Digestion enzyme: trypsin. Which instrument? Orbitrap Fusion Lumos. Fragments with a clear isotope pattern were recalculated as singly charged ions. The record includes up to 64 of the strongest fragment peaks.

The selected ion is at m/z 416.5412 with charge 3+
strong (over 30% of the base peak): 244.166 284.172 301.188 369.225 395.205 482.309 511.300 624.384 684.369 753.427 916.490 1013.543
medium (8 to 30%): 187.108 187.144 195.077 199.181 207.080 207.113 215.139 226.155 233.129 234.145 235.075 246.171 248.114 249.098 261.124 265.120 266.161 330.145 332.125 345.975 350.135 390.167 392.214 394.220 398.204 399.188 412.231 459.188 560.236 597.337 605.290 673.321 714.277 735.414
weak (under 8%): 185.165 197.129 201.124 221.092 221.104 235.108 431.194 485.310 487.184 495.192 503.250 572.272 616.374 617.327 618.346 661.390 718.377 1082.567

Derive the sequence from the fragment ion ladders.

The precursor ion (m/z 416.5412, charge 3+) has a neutral mass of 1246.602 Da.

y series, reading in from the C-terminus, initial value water plus a proton (19.018):
y2 284.172: +265.154 = a mass that would fit H + K
y3 412.231: +128.059 = Q
y4 511.300: +99.069 = V
y5 624.384: +113.084 = L/I
y6 753.427: +129.043 = E
y7 916.490: +163.063 = Y
y8 1013.543: +97.053 = P
Going from the last y ion to the whole peptide (MH+): 234.07 = a mass that would fit C + M, or M(+15.99) + S

Starting from a proton (1.007), the b series reads from the N-terminus:
b2 235.075: +234.068 = a mass that would fit C + M, or M(+15.99) + S
b3 332.125: +97.050 = P
b4 495.192: +163.067 = Y

Together the steps give [234.068]PYELVQ[265.154], with each open stretch written as its mass. Leu and Ile weigh the same, so both are written L.

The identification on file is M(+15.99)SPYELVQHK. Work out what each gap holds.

M(+15.99)S accounts for the 234.068 gap (calc. 234.067).
HK accounts for the 265.154 gap (calc. 265.154).
Calculated mass 1246.602 Da; observed 1246.602 Da.

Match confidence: near certain
Explained peaks: 207.080 -> a2; 235.075 -> b2; 266.161 -> y2-H2O; 284.172 -> y2; 332.125 -> b3; 390.167 -> int PYE; 394.220 -> y3-H2O; 395.205 -> y3-NH3; 412.231 -> y3; 431.194 -> b4-CH4SO; 495.192 -> b4; 503.250 -> int PYEL; 511.300 -> y4; 560.236 -> b5-CH4SO; 624.384 -> y5; 673.321 -> b6-CH4SO; 735.414 -> y6-H2O; 753.427 -> y6; 916.490 -> y7; 1013.543 -> y8; 1082.567 -> y9-H2O